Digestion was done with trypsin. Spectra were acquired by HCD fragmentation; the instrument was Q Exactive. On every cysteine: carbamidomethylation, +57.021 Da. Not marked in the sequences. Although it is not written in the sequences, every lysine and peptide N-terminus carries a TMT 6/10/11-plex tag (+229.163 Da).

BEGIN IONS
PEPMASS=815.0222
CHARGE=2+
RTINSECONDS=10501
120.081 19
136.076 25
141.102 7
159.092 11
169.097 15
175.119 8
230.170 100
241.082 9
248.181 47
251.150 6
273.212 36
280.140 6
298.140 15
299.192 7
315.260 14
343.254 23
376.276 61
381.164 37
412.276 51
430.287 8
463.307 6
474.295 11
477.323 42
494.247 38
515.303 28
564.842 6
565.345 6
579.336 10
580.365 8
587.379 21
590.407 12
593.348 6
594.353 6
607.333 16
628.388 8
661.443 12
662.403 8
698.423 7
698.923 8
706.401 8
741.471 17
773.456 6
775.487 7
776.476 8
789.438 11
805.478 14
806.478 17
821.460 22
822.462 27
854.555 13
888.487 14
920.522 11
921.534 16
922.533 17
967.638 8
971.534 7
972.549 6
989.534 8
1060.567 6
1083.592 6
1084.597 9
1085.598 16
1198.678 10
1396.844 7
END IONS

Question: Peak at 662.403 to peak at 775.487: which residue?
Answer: The peaks are 113.084 apart, matching leucine or isoleucine (L/I) with residue mass 113.084.

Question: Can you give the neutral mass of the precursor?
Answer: A neutral mass of 1628.030 Da follows from (m/z − 1.00728) × 2.

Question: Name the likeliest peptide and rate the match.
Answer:
  LGDLLLLAQSK (0.99)

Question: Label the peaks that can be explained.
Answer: 376.276 y1 +K, 463.307 y2 +S, 662.403 y4 +AQ, 775.487 y5 +L, 343.254 b1 +L, 515.303 b3 +GD, 628.388 b4 +L, 741.471 b5 +L, 854.555 b6 +L, 967.638 b7 +L, 315.260 a1, 230.170 intact tag

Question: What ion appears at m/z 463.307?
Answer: m/z: 463.307 | Ion: y2 | Description: the last 2 residues (SK), charge 1+

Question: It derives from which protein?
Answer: Proline-rich protein 5-like (PRR5L, Q6MZQ0), residues 172 to 182.